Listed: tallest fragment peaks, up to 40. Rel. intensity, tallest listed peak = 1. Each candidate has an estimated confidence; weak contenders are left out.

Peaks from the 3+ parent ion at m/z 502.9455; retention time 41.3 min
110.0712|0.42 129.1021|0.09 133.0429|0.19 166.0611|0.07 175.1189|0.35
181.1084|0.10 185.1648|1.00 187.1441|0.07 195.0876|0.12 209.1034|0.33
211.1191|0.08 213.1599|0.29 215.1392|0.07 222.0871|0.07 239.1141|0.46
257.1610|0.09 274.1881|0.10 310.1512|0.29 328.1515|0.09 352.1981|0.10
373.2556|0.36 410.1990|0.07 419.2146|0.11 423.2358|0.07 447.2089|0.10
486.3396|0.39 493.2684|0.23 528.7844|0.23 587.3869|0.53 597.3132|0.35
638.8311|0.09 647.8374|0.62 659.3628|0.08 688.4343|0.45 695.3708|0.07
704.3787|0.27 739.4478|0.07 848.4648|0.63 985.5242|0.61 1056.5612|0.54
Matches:
- VLTHAHC(cam)TTIVVR [confident, 99%]
Modified residues: carbamidomethylation on C7 | Elemental formula: C65H111N21O18S | Mass error: +0.7 ppm | Explained intensity: 94% | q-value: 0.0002
Ion assignments:
110.0712|0.42[Imm-H] 129.1021|0.09[?] 133.0429|0.19[Imm-C(cam)] 166.0611|0.07[?] 175.1189|0.35[y1]
181.1084|0.10[int HA-CO] 185.1648|1.00[a2] 187.1441|0.07[int LT-CO] 195.0876|0.12[?] 209.1034|0.33[int HA]
211.1191|0.08[int TH-CO] 213.1599|0.29[b2] 215.1392|0.07[int LT] 222.0871|0.07[?] 239.1141|0.46[int TH]
257.1610|0.09[y2-NH3] 274.1881|0.10[y2] 310.1512|0.29[int THA] 328.1515|0.09[?] 352.1981|0.10[int LTH]
373.2556|0.36[y3] 410.1990|0.07[b7^2] 419.2146|0.11[?] 423.2358|0.07[int LTHA] 447.2089|0.10[int THAH]
486.3396|0.39[y4] 493.2684|0.23[y8^2] 528.7844|0.23[y9^2] 587.3869|0.53[y5] 597.3132|0.35[y10^2]
638.8311|0.09[y11-H2O^2] 647.8374|0.62[y11^2] 659.3628|0.08[b6] 688.4343|0.45[y6] 695.3708|0.07[y12-H2O^2]
704.3787|0.27[y12^2] 739.4478|0.07[?] 848.4648|0.63[y7] 985.5242|0.61[y8] 1056.5612|0.54[y9]

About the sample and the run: Protein cleavage by trypsin. How were the spectra acquired? On Orbitrap Exploris 480, using HCD.